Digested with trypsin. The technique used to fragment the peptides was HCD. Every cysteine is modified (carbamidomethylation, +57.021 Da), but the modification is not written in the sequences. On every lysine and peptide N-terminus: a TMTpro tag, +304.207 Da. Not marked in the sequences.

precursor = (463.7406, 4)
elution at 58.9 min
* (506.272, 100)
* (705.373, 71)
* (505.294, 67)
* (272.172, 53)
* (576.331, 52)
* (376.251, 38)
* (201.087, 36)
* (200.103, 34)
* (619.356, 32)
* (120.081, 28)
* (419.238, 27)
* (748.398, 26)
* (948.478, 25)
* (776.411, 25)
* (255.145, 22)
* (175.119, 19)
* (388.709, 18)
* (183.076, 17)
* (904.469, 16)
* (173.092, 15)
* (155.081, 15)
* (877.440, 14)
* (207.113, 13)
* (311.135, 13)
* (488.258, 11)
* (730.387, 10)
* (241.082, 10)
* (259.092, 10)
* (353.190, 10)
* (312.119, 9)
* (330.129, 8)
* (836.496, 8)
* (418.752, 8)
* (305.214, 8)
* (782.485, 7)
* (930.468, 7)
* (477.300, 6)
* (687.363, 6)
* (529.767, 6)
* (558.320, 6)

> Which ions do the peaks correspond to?
m/z 175.119: y1
m/z 272.172: y2
m/z 419.238: y3
m/z 506.272: y4
m/z 619.356: y5
m/z 748.398: y6
m/z 877.440: y7
m/z 948.478: y8
m/z 376.251: b1
m/z 505.294: b2
m/z 576.331: b3
m/z 705.373: b4
m/z 776.411: b5
m/z 904.469: b6
m/z 255.145: y2-NH3
m/z 488.258: y4-H2O
m/z 730.387: y6-H2O
m/z 930.468: y8-H2O
m/z 529.767: y9-H2O++
m/z 558.320: b3-H2O
m/z 687.363: b4-H2O
m/z 477.300: a2
m/z 173.092: int. EA-CO
m/z 183.076: int. EA-H2O
m/z 200.103: int. AQ
m/z 201.087: int. EA
m/z 241.082: int. EE-H2O
m/z 259.092: int. EE
m/z 312.119: int. EAE-H2O
m/z 330.129: int. EAE
m/z 120.081: immonium F
m/z 305.214: tag ion

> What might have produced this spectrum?
AEAEAQAEELSFPR
Estimated probability: 99%
Not ruled out: nothing close